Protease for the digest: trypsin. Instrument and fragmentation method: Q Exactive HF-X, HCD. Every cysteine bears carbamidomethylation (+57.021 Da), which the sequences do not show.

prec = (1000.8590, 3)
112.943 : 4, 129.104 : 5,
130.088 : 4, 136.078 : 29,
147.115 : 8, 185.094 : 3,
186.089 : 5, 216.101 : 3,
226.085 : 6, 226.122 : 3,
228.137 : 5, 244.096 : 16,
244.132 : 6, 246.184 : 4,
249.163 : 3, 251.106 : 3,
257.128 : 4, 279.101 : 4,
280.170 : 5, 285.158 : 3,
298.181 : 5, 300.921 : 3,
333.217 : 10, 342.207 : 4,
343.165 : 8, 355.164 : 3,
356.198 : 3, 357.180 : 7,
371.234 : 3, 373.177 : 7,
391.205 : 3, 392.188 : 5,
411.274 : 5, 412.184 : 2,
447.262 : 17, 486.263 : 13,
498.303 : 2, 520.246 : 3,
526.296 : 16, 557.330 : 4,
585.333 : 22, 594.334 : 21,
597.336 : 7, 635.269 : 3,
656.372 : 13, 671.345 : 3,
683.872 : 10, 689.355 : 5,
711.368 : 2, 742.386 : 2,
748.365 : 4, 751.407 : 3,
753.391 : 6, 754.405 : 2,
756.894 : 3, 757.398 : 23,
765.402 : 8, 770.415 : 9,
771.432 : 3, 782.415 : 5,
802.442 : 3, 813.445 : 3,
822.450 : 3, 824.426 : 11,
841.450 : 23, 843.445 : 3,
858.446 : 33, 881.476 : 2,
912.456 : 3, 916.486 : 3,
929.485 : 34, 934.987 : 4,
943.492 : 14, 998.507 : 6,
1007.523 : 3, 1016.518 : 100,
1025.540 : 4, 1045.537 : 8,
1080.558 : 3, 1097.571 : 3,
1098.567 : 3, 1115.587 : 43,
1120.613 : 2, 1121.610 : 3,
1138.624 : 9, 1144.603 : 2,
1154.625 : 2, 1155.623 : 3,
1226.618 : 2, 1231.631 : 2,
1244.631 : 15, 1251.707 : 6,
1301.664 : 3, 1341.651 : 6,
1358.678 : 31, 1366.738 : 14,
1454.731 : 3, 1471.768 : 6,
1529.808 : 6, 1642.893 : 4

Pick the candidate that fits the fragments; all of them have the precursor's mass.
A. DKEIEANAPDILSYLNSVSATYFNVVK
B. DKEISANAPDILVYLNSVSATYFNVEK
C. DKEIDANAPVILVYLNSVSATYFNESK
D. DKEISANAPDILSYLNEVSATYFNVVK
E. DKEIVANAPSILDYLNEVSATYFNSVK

The answer is DKEIVANAPSILDYLNEVSATYFNSVK, option E. b and y ions matched to peaks: 5 for A, 12 for B, 4 for C, 6 for D and 30 for E.

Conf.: high
Fragment assignments:
147.115  y1 +K
246.184  y2 +V
333.217  y3 +S
447.262  y4 +N
594.334  y5 +F
757.398  y6 +Y
858.446  y7 +T
929.485  y8 +A
1016.518  y9 +S
1115.587  y10 +V
1244.631  y11 +E
1358.678  y12 +N
1471.768  y13 +L
1080.558  y19^2
244.132  b2 +DK
373.177  b3 +E
486.263  b4 +I
585.333  b5 +V
656.372  b6 +A
770.415  b7 +N
841.450  b8 +A
1025.540  b10 +PS
1138.624  b11 +I
1251.707  b12 +L
1366.738  b13 +D
683.872  b13^2
1529.808  b14 +Y
765.402  b14^2
1642.893  b15 +L
943.492  b17^2 +NE
129.104  y1-H2O
130.088  y1-NH3
912.456  y8-NH3
998.507  y9-H2O
1097.571  y10-H2O
1098.567  y10-NH3
1226.618  y11-H2O
1341.651  y12-NH3
1454.731  y13-NH3
226.122  b2-H2O
355.164  b3-H2O
753.391  b7-NH3
824.426  b8-NH3
1007.523  b10-H2O
1120.613  b11-H2O
756.894  b14-NH3^2
934.987  b17-NH3^2
185.094  int(PS)
186.089  int(AN)
216.101  int(NE-CO)
226.085  int(NE-H2O)
228.137  int(LN)
244.096  int(NE)
251.106  int(DY-CO)
257.128  int(ANA)
279.101  int(DY)
280.170  int(PSI-H2O)
285.158  int(VAN)
298.181  int(PSI)
342.207  int(EIV)
343.165  int(NEV)
356.198  int(VANA)
357.180  int(LNE)
371.234  int(KEI)
391.205  int(YLN)
392.188  int(LDY)
520.246  int(YLNE)
526.296  int(PSILD)
689.355  int(PSILDY)
136.078  Y immonium
1121.610  b11-H2O iso1